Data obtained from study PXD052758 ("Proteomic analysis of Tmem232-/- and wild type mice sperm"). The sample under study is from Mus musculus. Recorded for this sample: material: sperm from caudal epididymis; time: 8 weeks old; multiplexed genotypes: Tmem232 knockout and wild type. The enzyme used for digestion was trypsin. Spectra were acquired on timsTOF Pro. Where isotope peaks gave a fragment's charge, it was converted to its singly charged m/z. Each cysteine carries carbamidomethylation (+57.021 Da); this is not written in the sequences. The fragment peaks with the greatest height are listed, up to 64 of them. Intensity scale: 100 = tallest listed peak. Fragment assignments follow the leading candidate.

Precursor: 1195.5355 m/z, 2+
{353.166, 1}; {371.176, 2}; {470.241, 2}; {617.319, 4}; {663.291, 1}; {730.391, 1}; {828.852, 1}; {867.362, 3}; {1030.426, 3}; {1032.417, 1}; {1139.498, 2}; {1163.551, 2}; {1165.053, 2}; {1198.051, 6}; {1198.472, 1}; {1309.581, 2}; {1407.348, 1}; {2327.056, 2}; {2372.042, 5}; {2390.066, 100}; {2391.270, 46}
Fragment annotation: 867.362 (y8), 1030.426 (y9), 371.176 (b3), 470.241 (b4), 617.319 (b5), 730.391 (b6), 353.166 (b3-H2O), 2390.066 (precursor)
Interpretation: LPCVFICENNLYGM(ox)GTSNER (prob. 0.90)
Elemental formula: C100H156N28O34S3
Bond coverage: 6 of 19
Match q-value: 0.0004
From protein: Pyruvate dehydrogenase E1 component subunit alpha, testis-specific form, mitochondrial (Pdha2, P35487)
Residues: 217-236
Protein's organism: Mus musculus
Precursor neutral mass: 2389.056 Da